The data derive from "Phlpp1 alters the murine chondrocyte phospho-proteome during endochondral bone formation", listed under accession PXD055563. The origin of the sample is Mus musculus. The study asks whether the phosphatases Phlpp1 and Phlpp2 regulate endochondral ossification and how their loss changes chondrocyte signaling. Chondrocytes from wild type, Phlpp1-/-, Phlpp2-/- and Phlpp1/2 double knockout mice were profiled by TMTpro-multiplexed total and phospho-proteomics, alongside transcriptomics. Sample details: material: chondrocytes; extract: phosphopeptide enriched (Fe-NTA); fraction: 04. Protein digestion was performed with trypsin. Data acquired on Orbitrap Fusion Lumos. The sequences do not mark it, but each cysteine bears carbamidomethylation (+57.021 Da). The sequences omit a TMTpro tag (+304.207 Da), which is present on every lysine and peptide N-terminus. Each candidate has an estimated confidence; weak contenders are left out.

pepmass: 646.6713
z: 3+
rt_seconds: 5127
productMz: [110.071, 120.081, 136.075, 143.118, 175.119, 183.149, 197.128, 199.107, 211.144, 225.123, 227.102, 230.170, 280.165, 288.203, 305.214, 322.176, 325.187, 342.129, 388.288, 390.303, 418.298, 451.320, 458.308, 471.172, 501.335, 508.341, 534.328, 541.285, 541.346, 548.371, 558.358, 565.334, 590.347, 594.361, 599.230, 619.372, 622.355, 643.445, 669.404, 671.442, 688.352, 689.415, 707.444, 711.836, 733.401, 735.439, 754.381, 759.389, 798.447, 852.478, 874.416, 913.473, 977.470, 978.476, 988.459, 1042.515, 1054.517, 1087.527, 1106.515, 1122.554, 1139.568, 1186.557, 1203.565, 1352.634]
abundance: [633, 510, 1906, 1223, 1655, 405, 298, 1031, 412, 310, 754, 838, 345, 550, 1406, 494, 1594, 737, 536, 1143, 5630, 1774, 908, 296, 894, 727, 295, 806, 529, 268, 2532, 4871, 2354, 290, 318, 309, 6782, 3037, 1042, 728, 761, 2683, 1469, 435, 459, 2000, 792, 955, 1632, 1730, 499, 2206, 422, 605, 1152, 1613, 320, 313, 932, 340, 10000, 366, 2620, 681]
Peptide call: IM[+15.9949]GIPEDEQM[+15.9949]GLLR
Posterior probability: 0.99
PTMs: oxidation on M2 and oxidation on M10 | Theoretical neutral mass: 1936.9923 Da | Precursor error: -0.1 ppm | Explained intensity: 62% | Backbone bonds with an ion: 10 of 13 | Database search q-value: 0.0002 | Protein match: Myosin-9 (Myh9, Q8VDD5) | Neutral mass: 1936.992 Da | Order not fixed by the main ion series: D7-E8, Q9-M10, G11-L12
Annotation:
- 175.119: y1+
- 288.203: y2+
- 305.214: cleaved tag
- 342.129: int(PED)
- 390.303: a1+
- 418.298: b1+
- 458.308: y4+
- 471.172: int(PEDE)
- 501.335: b2-CH4SO+
- 541.346: y5-CH4SO+
- 558.358: b3-CH4SO+
- 565.334: b2+
- 594.361: a3+
- 599.230: int(PEDEQ)
- 622.355: b3+
- 669.404: y6-CH4SO+
- 671.442: b4-CH4SO+
- 707.444: a4+
- 733.401: y6+
- 735.439: b4+
- 798.447: y7-CH4SO+
- 913.473: y8-CH4SO+
- 977.470: y8+
- 1042.515: y9-CH4SO+
- 1106.515: y9+
- 1139.568: y10-CH4SO+
- 1203.565: y10+